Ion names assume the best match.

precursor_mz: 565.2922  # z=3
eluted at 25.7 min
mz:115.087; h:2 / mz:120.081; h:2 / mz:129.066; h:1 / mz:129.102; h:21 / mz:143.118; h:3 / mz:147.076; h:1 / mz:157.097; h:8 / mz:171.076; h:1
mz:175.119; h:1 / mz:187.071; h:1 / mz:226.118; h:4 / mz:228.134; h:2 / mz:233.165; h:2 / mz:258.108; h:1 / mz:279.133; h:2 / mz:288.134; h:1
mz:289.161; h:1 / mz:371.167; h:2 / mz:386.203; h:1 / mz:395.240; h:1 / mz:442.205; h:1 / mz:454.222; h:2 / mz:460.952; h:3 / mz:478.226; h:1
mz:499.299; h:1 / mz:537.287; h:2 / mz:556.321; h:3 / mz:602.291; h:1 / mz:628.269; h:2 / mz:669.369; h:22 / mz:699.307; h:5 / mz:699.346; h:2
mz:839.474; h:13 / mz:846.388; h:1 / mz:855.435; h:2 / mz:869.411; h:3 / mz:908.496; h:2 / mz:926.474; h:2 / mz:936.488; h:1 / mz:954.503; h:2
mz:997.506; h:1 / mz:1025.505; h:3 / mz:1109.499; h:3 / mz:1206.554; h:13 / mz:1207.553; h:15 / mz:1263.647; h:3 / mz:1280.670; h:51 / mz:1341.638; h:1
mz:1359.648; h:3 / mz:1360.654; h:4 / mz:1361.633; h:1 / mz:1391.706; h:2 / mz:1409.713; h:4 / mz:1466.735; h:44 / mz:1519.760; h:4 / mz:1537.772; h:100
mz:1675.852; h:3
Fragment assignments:
129.066	int(AG)
129.102	a2
157.097	b2
171.076	int(P[+15.9949]G)
175.119	y1
187.071	int(GE)
228.134	b3
258.108	int(AGE)
442.205	int(P[+15.9949]GRD)
499.299	y5
556.321	y6
669.369	y7
839.474	y9
936.488	y10-H2O
954.503	y10
997.506	a11
1025.505	b11
1263.647	y13-NH3
1280.670	y13
1391.706	y14-H2O
1409.713	y14
1466.735	y15
1519.760	b17
1537.772	y16
Candidate: GVAGEP[+15.9949]GRDGLP[+15.9949]GGPGLR
Confidence: more likely than not
Measured neutral mass: 1692.855 Da

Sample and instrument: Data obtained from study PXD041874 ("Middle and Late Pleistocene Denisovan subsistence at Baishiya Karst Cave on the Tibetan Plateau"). The sample: material: bone; setting: modern reference specimen. The peptides come from proteins digested with trypsin. MS instrument: Orbitrap Exploris 480.